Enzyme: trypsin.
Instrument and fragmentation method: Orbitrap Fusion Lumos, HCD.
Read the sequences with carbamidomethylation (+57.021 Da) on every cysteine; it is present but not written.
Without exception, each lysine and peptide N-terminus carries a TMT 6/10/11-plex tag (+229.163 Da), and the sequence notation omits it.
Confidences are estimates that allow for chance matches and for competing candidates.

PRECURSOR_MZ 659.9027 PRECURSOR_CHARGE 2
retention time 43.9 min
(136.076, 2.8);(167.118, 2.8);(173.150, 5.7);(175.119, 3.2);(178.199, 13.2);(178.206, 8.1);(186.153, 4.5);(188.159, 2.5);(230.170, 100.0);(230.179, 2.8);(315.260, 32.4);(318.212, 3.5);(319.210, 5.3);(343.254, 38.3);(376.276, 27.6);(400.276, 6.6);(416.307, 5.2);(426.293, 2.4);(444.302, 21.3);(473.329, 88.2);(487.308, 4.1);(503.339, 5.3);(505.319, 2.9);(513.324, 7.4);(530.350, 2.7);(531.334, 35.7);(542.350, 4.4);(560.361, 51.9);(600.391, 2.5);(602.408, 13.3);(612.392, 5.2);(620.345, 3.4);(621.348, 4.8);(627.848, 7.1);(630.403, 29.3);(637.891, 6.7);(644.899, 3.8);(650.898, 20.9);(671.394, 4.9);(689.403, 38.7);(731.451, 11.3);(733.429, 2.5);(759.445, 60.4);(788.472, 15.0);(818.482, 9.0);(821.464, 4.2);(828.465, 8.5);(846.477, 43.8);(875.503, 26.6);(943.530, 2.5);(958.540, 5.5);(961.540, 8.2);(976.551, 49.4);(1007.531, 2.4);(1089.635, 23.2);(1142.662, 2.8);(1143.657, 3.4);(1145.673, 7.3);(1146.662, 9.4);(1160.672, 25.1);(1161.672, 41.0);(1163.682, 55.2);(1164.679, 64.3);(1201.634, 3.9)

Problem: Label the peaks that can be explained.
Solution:
y1 376.276
y2 473.329
y3 560.361
y4 689.403
y5 788.472
y6 875.503
y7 976.551
b1 343.254
b2 444.302
b3 531.334
b4 630.403
b5 759.445
b6 846.477
b7 943.530
y3-H2O 542.350
y4-H2O 671.394
y7-H2O 958.540
b2-H2O 426.293
b3-H2O 513.324
b4-H2O 612.392
b6-H2O 828.465
a1 315.260
a2 416.307
a3 503.339
a4 602.408
a5 731.451
a6 818.482
precursor-H2O^2 650.898
intact tag 230.170

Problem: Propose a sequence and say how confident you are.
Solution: LTSVESPK
Certainty: confident

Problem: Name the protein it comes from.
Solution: N-myc-interactor (Nmi, O35309), residues 72 to 79.

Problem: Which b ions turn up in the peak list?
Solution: b1, b2, b3, b4, b5, b6 and b7.